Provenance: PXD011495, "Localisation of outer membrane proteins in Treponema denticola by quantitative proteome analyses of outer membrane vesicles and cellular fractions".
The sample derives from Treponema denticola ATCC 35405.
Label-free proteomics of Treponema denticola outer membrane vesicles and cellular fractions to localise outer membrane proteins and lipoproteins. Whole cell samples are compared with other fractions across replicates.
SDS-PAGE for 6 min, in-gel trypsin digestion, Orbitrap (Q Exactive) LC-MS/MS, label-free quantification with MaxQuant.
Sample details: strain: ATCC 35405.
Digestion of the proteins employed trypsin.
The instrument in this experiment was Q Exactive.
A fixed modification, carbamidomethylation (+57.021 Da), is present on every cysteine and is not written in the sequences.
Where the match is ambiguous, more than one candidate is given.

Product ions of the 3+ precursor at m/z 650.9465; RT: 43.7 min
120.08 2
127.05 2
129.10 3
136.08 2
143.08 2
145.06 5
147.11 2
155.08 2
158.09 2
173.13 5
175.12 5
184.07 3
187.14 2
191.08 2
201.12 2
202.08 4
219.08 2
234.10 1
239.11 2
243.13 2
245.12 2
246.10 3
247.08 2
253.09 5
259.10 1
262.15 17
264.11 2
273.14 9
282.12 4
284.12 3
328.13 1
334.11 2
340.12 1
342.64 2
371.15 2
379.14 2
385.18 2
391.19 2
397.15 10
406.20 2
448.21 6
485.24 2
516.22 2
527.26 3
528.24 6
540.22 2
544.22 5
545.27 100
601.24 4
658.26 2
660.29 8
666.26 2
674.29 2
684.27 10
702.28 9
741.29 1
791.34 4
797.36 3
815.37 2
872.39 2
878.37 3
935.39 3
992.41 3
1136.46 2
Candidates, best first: {"GSHDFGTIGSGGSMDPGESR": "confident"}
Modified residues: none
Molecular formula: C78H119N25O32S
Calculated mass: 1949.8174 Da
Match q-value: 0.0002
Protein match: Oligopeptide/dipeptide ABC transporter, peptide-binding protein (TDE_1273, Q73N82)
Protein positions: 423-442
Measured neutral mass: 1949.818 Da
Fragment ions:
120.08 2 immonium F
127.05 2 b2-H2O+
129.10 3 none
136.08 2 none
143.08 2 none
145.06 5 b2+
147.11 2 none
155.08 2 int(PG)
158.09 2 y1-NH3+
173.13 5 none
175.12 5 y1+
184.07 3 int(GSG-H2O)
187.14 2 none
191.08 2 int(SM-CO)
201.12 2 none
202.08 4 int(GSG)
219.08 2 int(SM)
234.10 1 none
239.11 2 none
243.13 2 none
245.12 2 y2-NH3+
246.10 3 none
247.08 2 int(MD)
253.09 5 int(HD)
259.10 1 int(GSGG)
262.15 17 y2+
264.11 2 b3-H2O+
273.14 9 y5++
282.12 4 b3+
284.12 3 int(PGE)
328.13 1 none
334.11 2 int(SMD)
340.12 1 int(SHD)
342.64 2 b7-H2O++
371.15 2 int(PGES)
379.14 2 b4-H2O+
385.18 2 none
391.19 2 y3+
397.15 10 b4+
406.20 2 none
448.21 6 y4+
485.24 2 none
516.22 2 a5+
527.26 3 y5-H2O+
528.24 6 y5-NH3+
540.22 2 y11++
544.22 5 b5+
545.27 100 y5+
601.24 4 b6+
658.26 2 none
660.29 8 y6+
666.26 2 none
674.29 2 a7+
684.27 10 b7-H2O+
702.28 9 b7+
741.29 1 none
791.34 4 y7+
797.36 3 b8-H2O+
815.37 2 b8+
872.39 2 b9+
878.37 3 y8+
935.39 3 y9+
992.41 3 y10+
1136.46 2 y12+